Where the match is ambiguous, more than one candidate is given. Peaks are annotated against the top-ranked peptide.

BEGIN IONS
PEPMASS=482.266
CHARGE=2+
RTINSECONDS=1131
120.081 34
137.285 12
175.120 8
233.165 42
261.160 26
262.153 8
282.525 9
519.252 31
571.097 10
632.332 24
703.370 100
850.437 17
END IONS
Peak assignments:
y_1+ +R: 175.120
y_2+ +S: 262.153
y_4+ +QE: 519.252
y_5+ +I: 632.332
y_6+ +A: 703.370
y_7+ +F: 850.437
b_2+ +LF: 261.160
a_2+: 233.165
F immonium: 120.081
Hits:
#1 LFAIQESR (0.99)
PTMs: none; Formula: C43H70N12O13; Monoisotopic mass: 962.5185 Da; Explained intensity: 91%; From protein: Aminotransferase class III-fold pyridoxal phosphate-dependent enzyme (CPZ25_001005, A0A4P9C3Z6); Position in protein: 270-277; Organism: Eubacterium maltosivorans; Neutral mass: 962.517 Da

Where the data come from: The biological material was derived from Eubacterium maltosivorans. Conditions of this sample: material: cells; medium: basal medium with 2.5 g/L peptone and 2.5 g/L yeast extract; time: late exponential phase. Enzyme: trypsin. Which instrument and fragmentation? Orbitrap Exploris 480 and HCD.